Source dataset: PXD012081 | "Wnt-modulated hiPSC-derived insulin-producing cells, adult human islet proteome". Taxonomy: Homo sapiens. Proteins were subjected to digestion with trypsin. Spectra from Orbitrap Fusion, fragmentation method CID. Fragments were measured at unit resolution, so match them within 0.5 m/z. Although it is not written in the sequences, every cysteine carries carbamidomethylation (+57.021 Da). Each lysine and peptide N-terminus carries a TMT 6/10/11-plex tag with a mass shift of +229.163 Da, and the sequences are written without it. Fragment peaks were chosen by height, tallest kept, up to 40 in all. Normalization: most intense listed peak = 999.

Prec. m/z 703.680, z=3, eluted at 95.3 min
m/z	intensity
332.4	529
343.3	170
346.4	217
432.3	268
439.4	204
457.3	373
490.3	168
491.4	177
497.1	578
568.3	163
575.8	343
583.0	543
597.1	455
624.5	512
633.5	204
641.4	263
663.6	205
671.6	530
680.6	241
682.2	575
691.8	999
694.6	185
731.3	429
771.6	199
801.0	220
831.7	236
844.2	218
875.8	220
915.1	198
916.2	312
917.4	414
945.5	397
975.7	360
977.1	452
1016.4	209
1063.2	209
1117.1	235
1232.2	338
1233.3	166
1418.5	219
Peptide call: LNPHWDGDTIYYETR (confidence 0.99)
Modifications: only the fixed ones
Elemental formula: C93[13C]4H138N23[15N]O29
Calculated monoisotopic mass: 2108.0166 Da
Cleavages seen: 10 of 14
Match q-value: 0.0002
Protein: Peroxidasin homolog (PXDN, Q92626)
Organism: Homo sapiens
Measured neutral mass: 2108.018 Da
Peak assignments: b6 2+ (497.1) | b8 2+ (583.0) | b9-H2O 2+ (624.5) | y5 (731.3) | b13 2+ (917.4) | y7 (945.5) | b2 (457.3) | y11 (1418.5) | y6 or b12-H2O 2+ (844.2) | b4 2+ (346.4) | b9 2+ (633.5) | b5 2+ (439.4) | b11 2+ (771.6) | b1 (343.3) | y4 (568.3)